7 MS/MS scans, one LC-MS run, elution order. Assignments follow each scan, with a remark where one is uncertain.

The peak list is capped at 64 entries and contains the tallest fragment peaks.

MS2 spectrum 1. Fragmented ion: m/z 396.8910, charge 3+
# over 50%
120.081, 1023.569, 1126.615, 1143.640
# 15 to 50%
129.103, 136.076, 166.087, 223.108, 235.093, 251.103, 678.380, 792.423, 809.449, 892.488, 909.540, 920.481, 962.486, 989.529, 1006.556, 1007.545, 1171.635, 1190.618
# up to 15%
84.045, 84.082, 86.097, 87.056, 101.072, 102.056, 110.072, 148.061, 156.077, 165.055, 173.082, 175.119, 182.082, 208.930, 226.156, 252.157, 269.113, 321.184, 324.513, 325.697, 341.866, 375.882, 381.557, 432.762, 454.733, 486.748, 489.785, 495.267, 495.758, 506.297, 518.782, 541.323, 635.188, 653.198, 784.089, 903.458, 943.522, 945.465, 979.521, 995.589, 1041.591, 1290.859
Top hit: RRKPKENNF
Probability correct: 0.60
Peak labels: 84.045 [E-18 immonium] | 84.082 [K-17 immonium] | 87.056 [N immonium] | 102.056 [E immonium] | 120.081 [F immonium] | 166.087 [y1] | 909.540 [b7] | 995.589 [a8] | 1006.556 [b8-17] | 1023.569 [b8]

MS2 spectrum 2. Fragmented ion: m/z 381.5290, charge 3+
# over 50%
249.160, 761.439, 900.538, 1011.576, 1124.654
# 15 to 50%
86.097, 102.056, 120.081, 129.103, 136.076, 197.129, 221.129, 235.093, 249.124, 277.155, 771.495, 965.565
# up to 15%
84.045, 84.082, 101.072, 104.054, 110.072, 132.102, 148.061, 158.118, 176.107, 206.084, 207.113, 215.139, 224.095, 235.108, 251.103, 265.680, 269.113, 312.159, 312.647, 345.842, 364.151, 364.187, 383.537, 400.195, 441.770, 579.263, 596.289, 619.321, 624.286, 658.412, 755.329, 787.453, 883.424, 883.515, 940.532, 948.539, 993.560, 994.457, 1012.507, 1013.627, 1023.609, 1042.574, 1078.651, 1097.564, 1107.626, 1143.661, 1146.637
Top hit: QRDSHMKQL
Probability correct: 0.90
Formula: C46H79N17O15S | Explained intensity: 12%
Peak labels: 84.045 [Q-17 immonium] | 84.082 [K-17 immonium] | 86.097 [L/I immonium] | 101.072 [a1] | 104.054 [M immonium] | 110.072 [H immonium] | 132.102 [y1] | 312.647 [b5^2+] | 400.195 [b3] | 596.289 [a5] | 624.286 [b5] | 755.329 [b6] | 883.424 [b7] | 994.457 [b8-17]

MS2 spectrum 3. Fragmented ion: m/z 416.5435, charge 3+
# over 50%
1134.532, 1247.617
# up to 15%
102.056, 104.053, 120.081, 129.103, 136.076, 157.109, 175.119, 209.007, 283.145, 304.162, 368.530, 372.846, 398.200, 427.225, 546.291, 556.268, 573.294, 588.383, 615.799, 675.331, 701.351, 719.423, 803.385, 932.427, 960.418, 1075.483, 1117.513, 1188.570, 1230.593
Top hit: RRMEEEERL
Probability correct: 0.90
Formula: C49H86N18O18S | Explained intensity: 43%
Peak labels: 102.056 [E immonium] | 104.053 [M immonium] | 157.109 [b2^2+] | 427.225 [b3-17] | 546.291 [y4] | 556.268 [b4-17] | 573.294 [b4] | 675.331 [y5] | 932.427 [a7] | 960.418 [b7] | 1247.617 [precursor]

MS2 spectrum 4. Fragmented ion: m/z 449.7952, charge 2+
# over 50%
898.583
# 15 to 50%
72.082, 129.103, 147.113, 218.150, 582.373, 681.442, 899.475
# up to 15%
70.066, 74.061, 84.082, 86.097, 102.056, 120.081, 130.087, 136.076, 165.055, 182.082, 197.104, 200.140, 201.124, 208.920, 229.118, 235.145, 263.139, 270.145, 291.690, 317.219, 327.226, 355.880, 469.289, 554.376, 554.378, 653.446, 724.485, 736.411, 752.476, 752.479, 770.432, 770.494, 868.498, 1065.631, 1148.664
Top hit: GRLAAIVAK
Probability correct: 0.99
Formula: C40H75N13O10 | Explained intensity: 82%
Peak labels: 72.082 [V immonium] | 84.082 [K-17 immonium] | 86.097 [L/I immonium] | 129.103 [y1-18] | 130.087 [y1-17] | 147.113 [y1] | 197.104 [b2-17] | 200.140 [y2-18] | 201.124 [y2-17] | 218.150 [y2] | 235.145 [b5^2+] | 291.690 [b6^2+] | 317.219 [y3] | 469.289 [b5] | 554.378 [a6] | 582.373 [b6] | 653.446 [a7] | 681.442 [b7] | 724.485 [a8] | 752.479 [b8] | 898.583 [precursor]

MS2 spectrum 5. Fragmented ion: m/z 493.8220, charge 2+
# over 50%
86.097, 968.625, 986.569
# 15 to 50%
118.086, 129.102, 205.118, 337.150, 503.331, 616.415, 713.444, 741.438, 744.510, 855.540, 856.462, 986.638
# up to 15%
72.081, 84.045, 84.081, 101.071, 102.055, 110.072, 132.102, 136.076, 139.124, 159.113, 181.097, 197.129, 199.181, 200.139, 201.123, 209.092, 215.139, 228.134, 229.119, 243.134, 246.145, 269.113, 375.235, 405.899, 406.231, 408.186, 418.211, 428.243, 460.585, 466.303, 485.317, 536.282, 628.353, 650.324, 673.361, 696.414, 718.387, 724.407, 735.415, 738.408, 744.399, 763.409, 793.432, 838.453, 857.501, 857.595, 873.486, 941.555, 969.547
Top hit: ELKIKRSL
Probability correct: 0.99
Formula: C44H83N13O12 | Explained intensity: 33%
Peak labels: 84.045 [E-18 immonium] | 84.081 [K-17 immonium] | 86.097 [L/I immonium] | 102.055 [a1] | 132.102 [y1] | 201.123 [y2-18] | 215.139 [a2] | 243.134 [b2] | 375.235 [y3] | 466.303 [b4-18] | 485.317 [y4-18] | 503.331 [y4] | 616.415 [y5] | 744.510 [y6] | 855.540 [b7] | 857.595 [y7] | 986.638 [precursor]

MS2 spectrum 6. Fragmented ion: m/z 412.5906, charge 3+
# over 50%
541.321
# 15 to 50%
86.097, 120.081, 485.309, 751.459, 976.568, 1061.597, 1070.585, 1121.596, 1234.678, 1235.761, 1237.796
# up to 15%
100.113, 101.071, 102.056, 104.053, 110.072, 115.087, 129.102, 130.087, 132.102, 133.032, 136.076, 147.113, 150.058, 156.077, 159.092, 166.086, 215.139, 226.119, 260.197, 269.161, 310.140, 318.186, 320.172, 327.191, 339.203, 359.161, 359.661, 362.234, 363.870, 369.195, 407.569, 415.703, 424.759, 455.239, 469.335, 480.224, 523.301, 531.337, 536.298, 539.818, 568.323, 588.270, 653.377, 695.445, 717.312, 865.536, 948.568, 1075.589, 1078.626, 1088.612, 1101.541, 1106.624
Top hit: RRLDPIPQLK
Probability correct: 0.99
Formula: C55H98N18O14 | Explained intensity: 45%
Peak labels: 86.097 [L/I immonium] | 101.071 [Q immonium] | 129.102 [y1-18] | 130.087 [y1-17] | 147.113 [y1] | 260.197 [y2] | 339.203 [internal-IPQ] | 424.759 [b7^2+] | 485.309 [y4] | 541.321 [b4] | 695.445 [y6] | 751.459 [b6] | 948.568 [a8] | 976.568 [b8] | 1235.761 [precursor]

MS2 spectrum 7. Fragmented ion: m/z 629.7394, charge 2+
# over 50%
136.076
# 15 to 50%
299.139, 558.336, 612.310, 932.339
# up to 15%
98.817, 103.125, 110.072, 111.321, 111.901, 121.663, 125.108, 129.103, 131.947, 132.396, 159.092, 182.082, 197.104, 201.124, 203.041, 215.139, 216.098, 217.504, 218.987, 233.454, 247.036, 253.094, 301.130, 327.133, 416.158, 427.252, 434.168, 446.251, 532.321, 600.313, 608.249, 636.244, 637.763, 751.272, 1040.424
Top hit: YYGYDYHDY
Probability correct: 0.75
Peak labels: 110.072 [H immonium] | 136.076 [Y immonium] | 182.082 [y1] | 253.094 [internal-HD] | 299.139 [a2] | 301.130 [internal-YH] | 327.133 [b2] | 416.158 [y3-18] | 434.168 [y3] | 932.339 [y7]

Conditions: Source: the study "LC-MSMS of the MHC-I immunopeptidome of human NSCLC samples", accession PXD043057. The sample derives from Homo sapiens. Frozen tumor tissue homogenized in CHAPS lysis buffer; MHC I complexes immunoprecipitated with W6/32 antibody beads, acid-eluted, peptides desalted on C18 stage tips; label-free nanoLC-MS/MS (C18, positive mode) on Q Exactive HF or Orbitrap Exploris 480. Conditions of this sample: material: lung tumor tissue; clinical group: non-small cell lung carcinoma; extract: MHC class I immunoprecipitation (W6/32), eluted peptides. There was no protease digestion in this experiment.